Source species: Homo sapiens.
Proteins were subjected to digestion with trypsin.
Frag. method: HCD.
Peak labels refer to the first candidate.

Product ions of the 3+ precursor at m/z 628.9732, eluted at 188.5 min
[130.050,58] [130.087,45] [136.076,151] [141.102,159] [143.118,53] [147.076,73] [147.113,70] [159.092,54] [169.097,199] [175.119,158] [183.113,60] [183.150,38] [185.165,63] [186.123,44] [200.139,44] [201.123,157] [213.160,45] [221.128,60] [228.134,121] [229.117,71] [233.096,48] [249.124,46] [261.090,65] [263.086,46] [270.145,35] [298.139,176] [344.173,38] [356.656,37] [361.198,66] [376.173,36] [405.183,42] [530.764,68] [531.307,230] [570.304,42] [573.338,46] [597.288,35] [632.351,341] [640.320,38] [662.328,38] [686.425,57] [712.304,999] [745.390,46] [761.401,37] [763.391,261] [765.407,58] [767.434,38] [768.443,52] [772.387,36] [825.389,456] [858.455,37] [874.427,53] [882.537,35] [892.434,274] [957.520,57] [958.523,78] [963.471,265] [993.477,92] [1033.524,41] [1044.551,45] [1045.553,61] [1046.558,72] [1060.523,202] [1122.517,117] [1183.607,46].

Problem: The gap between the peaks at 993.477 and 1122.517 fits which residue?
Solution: The separation is 129.040, consistent with glutamate (E) at residue mass 129.043.

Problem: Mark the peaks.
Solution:
175.12: y(1)
361.20: y(2)
531.31: y(4)
632.35: y(5)
763.39: y(6)
892.43: y(7)
963.47: y(8)
1060.52: y(9)
530.76: y(9)^2
712.30: b(5)
356.66: b(5)^2
825.39: b(6)
993.48: b(8)
1122.52: b(9)
344.17: y(2)-17
874.43: y(7)-18
141.10: int(PA-28)
169.10: int(PA)
201.12: int(DI-28)
229.12: int(DI)
233.10: int(MT)
261.09: int(EM)
298.14: int(PAE)
136.08: imm Y
159.09: imm W

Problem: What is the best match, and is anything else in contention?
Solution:
#1 YRNYDIPAEMTGLWR 99%
Probable second peptide in the scan: LNLSC[+57.0215]IHSPVVNELMR (3+, m/z 627.99): b(2) 228.13, y(5) 662.33, y(6) 761.40, y(8) 957.52, y(9) 1044.55